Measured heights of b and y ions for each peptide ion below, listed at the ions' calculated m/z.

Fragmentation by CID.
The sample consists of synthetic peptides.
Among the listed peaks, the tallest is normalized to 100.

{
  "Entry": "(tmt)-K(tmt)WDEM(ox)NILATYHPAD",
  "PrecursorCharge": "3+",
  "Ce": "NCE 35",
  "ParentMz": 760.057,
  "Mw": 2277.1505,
  "data": [[294.2177, 2, "b1^2"], [302.1347, 19, "y3"], [439.1936, 5, "y4"], [444.7708, 24, "b3^2"], [500.7585, 14, "y9^2"], [509.2921, 2, "b4^2"], [557.7800, 100, "y10^2"], [582.8098, 7, "b5^2"], [587.4281, 14, "b1"], [602.2569, 10, "y5"], [631.2977, 2, "y11^2"], [639.8313, 12, "b6^2"], [695.8190, 5, "y12^2"], [696.3733, 45, "b7^2"], [703.3046, 10, "y6"], [774.3417, 5, "y7"], [788.4339, 21, "b9^2"], [838.9578, 40, "b10^2"], [887.4258, 10, "y8"], [888.5344, 19, "b3"], [920.4894, 29, "b11^2"], [989.0189, 76, "b12^2"], [1000.5098, 5, "y9"], [1017.5770, 2, "b4"], [1114.5527, 5, "y10"], [1390.6307, 2, "y12"]]
}

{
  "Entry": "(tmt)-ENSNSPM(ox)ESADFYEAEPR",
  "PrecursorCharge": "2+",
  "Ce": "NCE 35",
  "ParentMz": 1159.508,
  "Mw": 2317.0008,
  "data": [[359.2128, 4, "b1"], [401.2143, 2, "y3"], [472.2514, 11, "y4"], [473.2557, 8, "b2"], [560.2878, 5, "b3"], [601.2940, 4, "y5"], [657.2858, 1, "y11^2"], [674.3307, 19, "b4"], [761.3627, 31, "b5"], [764.3574, 13, "y6"], [858.4155, 2, "b6"], [879.8674, 3, "y15^2"], [911.4258, 100, "y7"], [980.4049, 2, "y17^2"], [1005.4509, 4, "b7"], [1026.4528, 13, "y8"], [1097.4899, 16, "y9"], [1134.4935, 20, "b8"], [1184.5219, 31, "y10"], [1221.5255, 8, "b9"], [1292.5626, 4, "b10"], [1313.5645, 7, "y11"], [1407.5896, 53, "b11"], [1554.6580, 2, "b12"], [1557.6526, 20, "y13"], [1644.6846, 5, "y14"], [1717.7213, 3, "b13"], [1845.7596, 4, "y16"], [1846.7639, 4, "b14"], [1917.8010, 1, "b15"], [1959.8025, 2, "y17"]]
}

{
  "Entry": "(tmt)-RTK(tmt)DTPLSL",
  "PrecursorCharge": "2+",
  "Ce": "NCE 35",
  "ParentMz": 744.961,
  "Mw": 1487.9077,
  "data": [[386.2713, 2, "b1"], [429.2708, 2, "y4"], [480.3055, 100, "b4^2"], [530.3184, 15, "y5"], [579.3558, 1, "b6^2"], [635.8978, 14, "b7^2"], [679.4138, 18, "b8^2"], [959.6038, 23, "b4"], [1002.6033, 1, "y7"], [1060.6515, 2, "b5"], [1103.6510, 3, "y8"]]
}

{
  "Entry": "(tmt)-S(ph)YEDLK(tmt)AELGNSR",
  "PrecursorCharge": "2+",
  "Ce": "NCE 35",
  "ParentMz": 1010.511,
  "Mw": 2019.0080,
  "data": [[373.6932, 2, "y7^2"], [376.1939, 32, "y3"], [397.1686, 2, "b1"], [433.2154, 4, "y4"], [546.2994, 17, "y5"], [560.2319, 4, "b2"], [608.8642, 17, "y9^2"], [666.3777, 3, "y10^2"], [673.3439, 3, "b7^2"], [675.3420, 5, "y6"], [689.2745, 9, "b3"], [730.8990, 5, "y11^2"], [737.8652, 3, "b8^2"], [746.3792, 12, "y7"], [794.4072, 4, "b9^2"], [804.3015, 33, "b4"], [812.4306, 18, "y12^2"], [822.9180, 100, "b10^2"], [879.9394, 5, "b11^2"], [923.4554, 9, "b12^2"], [1103.6371, 8, "y8"], [1216.7211, 45, "y9"], [1274.6434, 4, "b6"], [1331.7480, 8, "y10"], [1345.6805, 3, "b7"], [1460.7906, 4, "y11"], [1474.7231, 4, "b8"], [1623.8540, 5, "y12"], [1644.8286, 3, "b10"], [1845.9036, 1, "b12"]]
}

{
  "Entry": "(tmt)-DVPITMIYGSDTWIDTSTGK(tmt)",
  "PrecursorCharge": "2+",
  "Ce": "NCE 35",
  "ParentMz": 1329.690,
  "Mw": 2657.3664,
  "data": [[376.2757, 2, "y1"], [433.2972, 8, "y2"], [444.2656, 48, "b2"], [534.3448, 12, "y3"], [541.3184, 16, "b3"], [621.3769, 28, "y4"], [654.4024, 46, "b4"], [720.3644, 3, "y11^2"], [722.4246, 100, "y5"], [748.8751, 3, "y12^2"], [755.4501, 30, "b5"], [830.4068, 2, "y13^2"], [837.4515, 54, "y6"], [886.4905, 63, "b6"], [950.5356, 37, "y7"], [952.4691, 18, "y15^2"], [999.5746, 87, "b7"], [1002.9929, 4, "y16^2"], [1136.6149, 33, "y8"], [1157.5956, 9, "y19^2"], [1162.6379, 42, "b8"], [1219.6594, 22, "b9"], [1237.6626, 95, "y9"], [1306.6914, 14, "b10"], [1352.6896, 9, "y10"], [1421.7184, 50, "b11"], [1439.7216, 18, "y11"], [1496.7430, 49, "y12"], [1522.7661, 5, "b12"], [1659.8064, 54, "y13"], [1708.8453, 9, "b13"], [1772.8904, 21, "y14"], [1821.9294, 11, "b14"], [1903.9309, 10, "y15"], [1936.9564, 14, "b15"]]
}

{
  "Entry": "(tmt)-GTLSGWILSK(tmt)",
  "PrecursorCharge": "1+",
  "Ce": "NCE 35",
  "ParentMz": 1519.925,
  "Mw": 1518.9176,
  "data": [[463.3078, 9, "y2"], [501.3234, 5, "b3"], [576.3918, 21, "y3"], [588.3555, 15, "b4"], [645.3769, 18, "b5"], [689.4759, 19, "y4"], [831.4562, 75, "b6"], [875.5552, 13, "y5"], [932.5767, 20, "y6"], [944.5403, 100, "b7"], [1019.6087, 33, "y7"], [1057.6244, 83, "b8"], [1132.6927, 15, "y8"], [1144.6564, 50, "b9"], [1233.7405, 10, "y9"]]
}

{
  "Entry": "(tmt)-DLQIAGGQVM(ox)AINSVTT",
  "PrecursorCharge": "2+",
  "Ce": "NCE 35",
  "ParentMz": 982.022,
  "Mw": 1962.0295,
  "data": [[345.1971, 9, "b1"], [407.2137, 3, "y4"], [458.2812, 13, "b2"], [521.2566, 18, "y5"], [586.3398, 37, "b3"], [634.3406, 4, "y6"], [699.4238, 90, "b4"], [705.3777, 9, "y7"], [770.4610, 100, "b5"], [827.4824, 23, "b6"], [852.4131, 29, "y8"], [884.5039, 14, "b7"], [951.4816, 58, "y9"], [1012.5625, 53, "b8"], [1079.5402, 5, "y10"], [1111.6309, 81, "b9"], [1136.5616, 9, "y11"], [1193.5830, 38, "y12"], [1258.6663, 36, "b10"], [1264.6201, 37, "y13"], [1329.7034, 18, "b11"], [1377.7042, 10, "y14"], [1442.7875, 72, "b12"], [1505.7628, 5, "y15"], [1556.8304, 12, "b13"], [1618.8469, 4, "y16"], [1643.8624, 4, "b14"], [1742.9308, 3, "b15"]]
}

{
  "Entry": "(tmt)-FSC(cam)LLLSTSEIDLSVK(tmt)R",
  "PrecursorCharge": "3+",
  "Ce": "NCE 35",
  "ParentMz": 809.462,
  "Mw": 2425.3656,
  "data": [[266.6920, 1, "y2^2"], [316.2263, 1, "y3^2"], [359.7423, 6, "y4^2"], [377.2386, 13, "b1"], [416.2843, 100, "y5^2"], [464.2707, 10, "b2"], [473.7978, 10, "y6^2"], [530.3398, 38, "y7^2"], [532.3768, 8, "y2"], [594.8611, 4, "y8^2"], [624.3013, 27, "b3"], [631.4453, 6, "y3"], [638.3771, 12, "y9^2"], [688.9009, 11, "y10^2"], [718.4773, 36, "y4"], [732.4170, 23, "y11^2"], [737.3854, 40, "b4"], [788.9590, 33, "y12^2"], [831.5613, 24, "y5"], [845.5010, 23, "y13^2"], [850.4694, 54, "b5"], [902.0431, 10, "y14^2"], [946.5883, 19, "y6"], [963.5535, 38, "b6"], [982.0584, 9, "y15^2"], [1025.5745, 50, "y16^2"], [1050.5856, 13, "b7"], [1059.6724, 17, "y7"], [1126.6343, 52, "b16^2"], [1151.6332, 3, "b8"], [1188.7150, 10, "y8"], [1238.6653, 2, "b9"], [1275.7469, 17, "y9"], [1367.7078, 8, "b10"], [1376.7947, 8, "y10"], [1463.8267, 13, "y11"], [1480.7919, 3, "b11"], [1576.9108, 3, "y12"], [1595.8188, 26, "b12"], [1689.9949, 1, "y13"], [1708.9028, 1, "b13"]]
}